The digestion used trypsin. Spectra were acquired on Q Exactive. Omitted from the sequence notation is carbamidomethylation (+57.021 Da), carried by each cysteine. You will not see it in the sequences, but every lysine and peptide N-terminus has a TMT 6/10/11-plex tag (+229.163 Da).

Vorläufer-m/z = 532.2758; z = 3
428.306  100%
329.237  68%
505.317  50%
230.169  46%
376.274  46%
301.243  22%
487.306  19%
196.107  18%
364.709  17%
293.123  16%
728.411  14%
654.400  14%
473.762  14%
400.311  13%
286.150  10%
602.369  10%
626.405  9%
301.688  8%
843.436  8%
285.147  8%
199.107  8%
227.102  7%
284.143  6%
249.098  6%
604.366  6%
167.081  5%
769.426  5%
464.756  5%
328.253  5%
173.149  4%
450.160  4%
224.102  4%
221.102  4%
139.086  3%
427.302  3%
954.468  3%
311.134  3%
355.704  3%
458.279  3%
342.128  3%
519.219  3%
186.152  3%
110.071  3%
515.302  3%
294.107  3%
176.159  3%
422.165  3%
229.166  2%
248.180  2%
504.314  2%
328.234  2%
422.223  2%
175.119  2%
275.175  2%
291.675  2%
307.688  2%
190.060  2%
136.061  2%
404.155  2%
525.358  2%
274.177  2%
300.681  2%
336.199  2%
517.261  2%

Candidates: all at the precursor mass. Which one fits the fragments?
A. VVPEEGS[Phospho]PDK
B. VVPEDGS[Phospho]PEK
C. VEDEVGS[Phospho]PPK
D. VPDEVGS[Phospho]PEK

Result: B, VVPEDGS[Phospho]PEK.

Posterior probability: 99%
Ion assignments: 376.274 -> y1 +K; 505.317 -> y2 +E; 602.369 -> y3 +P; 301.688 -> y3^2; 329.237 -> b1 +V; 428.306 -> b2 +V; 525.358 -> b3 +P; 654.400 -> b4 +E; 769.426 -> b5 +D; 487.306 -> y2-18; 336.199 -> y4-98^2; 728.411 -> y5-98; 364.709 -> y5-98^2; 843.436 -> y6-98; 422.223 -> y6-98^2; 301.243 -> a1; 400.311 -> a2; 626.405 -> a4; 199.107 -> internal PE-28; 227.102 -> internal PE; 342.128 -> internal PED; 230.169 -> intact tag